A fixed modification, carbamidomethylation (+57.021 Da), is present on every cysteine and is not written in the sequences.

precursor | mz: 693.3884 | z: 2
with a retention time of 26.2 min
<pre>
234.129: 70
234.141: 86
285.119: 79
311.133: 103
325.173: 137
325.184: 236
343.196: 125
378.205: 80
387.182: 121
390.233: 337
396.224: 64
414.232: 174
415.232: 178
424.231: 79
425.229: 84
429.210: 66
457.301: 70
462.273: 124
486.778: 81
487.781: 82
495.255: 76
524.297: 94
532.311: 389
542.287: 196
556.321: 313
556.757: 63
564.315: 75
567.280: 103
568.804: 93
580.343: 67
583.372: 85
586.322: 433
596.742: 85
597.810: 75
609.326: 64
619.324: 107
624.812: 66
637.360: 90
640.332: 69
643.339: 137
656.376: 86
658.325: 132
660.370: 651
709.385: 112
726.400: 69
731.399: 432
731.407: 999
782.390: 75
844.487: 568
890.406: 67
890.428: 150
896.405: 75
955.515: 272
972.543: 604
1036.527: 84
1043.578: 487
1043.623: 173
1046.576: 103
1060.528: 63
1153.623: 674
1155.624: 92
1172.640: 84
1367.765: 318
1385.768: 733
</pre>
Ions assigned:
y2	234.14
b3-H2O	325.18
b3	343.20
y4	390.23
b4-H2O	396.22
b4	414.23
internal-TQAQ	429.21
y10(2+)	486.78
y6	532.31
b5	542.29
y12(2+)	586.32
b6-H2O	637.36
y7-NH3	643.34
y7	660.37
b7-NH3	709.39
b7	726.40
y8	731.41
y9	844.49
y10-NH3	955.52
y10	972.54
b11-NH3	1036.53
y11	1043.58
y12-H2O	1153.62
parent	1385.77
Suggested sequence: LTQAQLAQAAGVSK
P(correct): 99%
PTMs: none; Molecular formula: C59H104N18O20; Precursor error: -3.7 ppm; Backbone bonds with an ion: 9 of 13; Species: Caulobacter vibrioides; Observed mass: 1384.762 Da; Residues the ladder does not order: L1-T2, G11-V12, S13-K14

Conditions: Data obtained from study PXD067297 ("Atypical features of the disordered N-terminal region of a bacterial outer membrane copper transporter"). Sample source (organism): Caulobacter vibrioides NA1000. The sample: strain: NA1000; medium: PYE. Peptides were produced with trypsin as the protease. The data come from timsTOF Pro.